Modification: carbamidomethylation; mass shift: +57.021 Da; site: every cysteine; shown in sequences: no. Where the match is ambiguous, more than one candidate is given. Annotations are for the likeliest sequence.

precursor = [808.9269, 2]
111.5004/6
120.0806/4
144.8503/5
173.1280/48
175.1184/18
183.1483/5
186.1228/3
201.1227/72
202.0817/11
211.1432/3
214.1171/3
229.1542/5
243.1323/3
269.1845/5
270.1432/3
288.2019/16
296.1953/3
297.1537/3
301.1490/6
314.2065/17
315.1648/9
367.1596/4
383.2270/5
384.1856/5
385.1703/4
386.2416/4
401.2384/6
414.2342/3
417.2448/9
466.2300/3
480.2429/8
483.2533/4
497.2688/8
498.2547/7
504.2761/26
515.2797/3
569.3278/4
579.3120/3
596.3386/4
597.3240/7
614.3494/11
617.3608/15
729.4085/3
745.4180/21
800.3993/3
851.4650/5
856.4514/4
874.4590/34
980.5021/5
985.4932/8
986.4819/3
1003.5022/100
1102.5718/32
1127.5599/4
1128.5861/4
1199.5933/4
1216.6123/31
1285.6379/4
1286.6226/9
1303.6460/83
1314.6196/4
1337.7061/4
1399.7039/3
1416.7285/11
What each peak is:
173.1280: a2
175.1184: y1
186.1228: internal NV-CO
201.1227: b2
202.0817: internal SN
214.1171: internal NV
243.1323: internal EI
288.2019: y2
296.1953: b3-H2O
297.1537: internal ISN-H2O
301.1490: internal SNV
314.2065: b3
315.1648: internal ISN
383.2270: b4-H2O
401.2384: b4
414.2342: internal ISNV
417.2448: y3
497.2688: b5-H2O
498.2547: b5-NH3
504.2761: y4
515.2797: b5
596.3386: b6-H2O
597.3240: b6-NH3
614.3494: b6
617.3608: y5
745.4180: y6
856.4514: y7-H2O
874.4590: y7
985.4932: y8-H2O
986.4819: y8-NH3
1003.5022: y8
1102.5718: y9
1199.5933: y10-NH3
1216.6123: y10
1285.6379: y11-H2O
1286.6226: y11-NH3
1303.6460: y11
1399.7039: y12-NH3
1416.7285: y12
Candidate: SLISNVEEQLSEIR - 99%
Elemental formula: C68H117N19O26 | Theoretical neutral mass: 1615.8417 Da | Precursor error: -1.5 ppm | Intensity explained: 87% | Backbone bonds with an ion: 12 of 13 | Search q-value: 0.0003 | From protein: Keratin, type I cuticular Ha8 (KRT38, O76015) | Neutral mass: 1615.839 Da | Specificity: one end was not made by the enzyme

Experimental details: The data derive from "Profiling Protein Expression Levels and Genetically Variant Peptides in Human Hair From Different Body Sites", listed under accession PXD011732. Source organism: Homo sapiens. Cleavage enzyme: trypsin. How were the spectra acquired? On Q Exactive, using HCD.